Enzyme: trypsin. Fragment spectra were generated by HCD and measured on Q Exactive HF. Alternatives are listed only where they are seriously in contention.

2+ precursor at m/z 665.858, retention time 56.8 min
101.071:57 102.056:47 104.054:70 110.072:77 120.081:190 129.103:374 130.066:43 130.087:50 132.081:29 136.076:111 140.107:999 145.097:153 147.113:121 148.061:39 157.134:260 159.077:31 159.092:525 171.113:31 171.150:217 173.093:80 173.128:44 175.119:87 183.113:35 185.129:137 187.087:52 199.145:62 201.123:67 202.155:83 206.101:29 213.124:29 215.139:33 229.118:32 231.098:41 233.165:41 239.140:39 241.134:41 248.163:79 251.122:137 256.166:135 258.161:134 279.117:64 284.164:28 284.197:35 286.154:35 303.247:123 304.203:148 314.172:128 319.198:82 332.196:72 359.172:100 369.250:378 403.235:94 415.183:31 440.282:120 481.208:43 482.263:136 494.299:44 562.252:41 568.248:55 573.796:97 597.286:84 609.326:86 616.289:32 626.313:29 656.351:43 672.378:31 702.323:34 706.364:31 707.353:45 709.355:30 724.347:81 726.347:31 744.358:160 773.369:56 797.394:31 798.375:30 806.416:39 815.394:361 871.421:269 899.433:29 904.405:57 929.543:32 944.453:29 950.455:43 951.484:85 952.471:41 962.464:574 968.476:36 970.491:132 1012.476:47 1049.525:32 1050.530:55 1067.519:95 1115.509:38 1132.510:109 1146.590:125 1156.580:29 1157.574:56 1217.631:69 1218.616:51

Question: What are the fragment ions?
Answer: [(120.08, "immonium F"), (129.10, "y1-H2O"), (130.09, "y1-NH3"), (136.08, "immonium Y"), (147.11, "y1"), (157.13, "a2"), (185.13, "b2"), (248.16, "y2"), (319.20, "y3"), (369.25, "b3"), (403.24, "internal AK[Propionyl]F"), (481.21, "internal FAFD"), (482.26, "y4"), (573.80, "y9++"), (597.29, "y5"), (726.35, "y6-H2O"), (744.36, "y6"), (797.39, "y7-H2O"), (798.38, "y7-NH3"), (815.39, "y7"), (944.45, "y8-H2O"), (962.46, "y8"), (1146.59, "y9"), (1217.63, "y10")]

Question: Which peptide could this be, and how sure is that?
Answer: IAK[Propionyl]FAFDYATK (90%)

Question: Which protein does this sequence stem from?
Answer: Isocitrate dehydrogenase [NAD] subunit beta, mitochondrial (IDH3B, O43837), residues 197 to 207.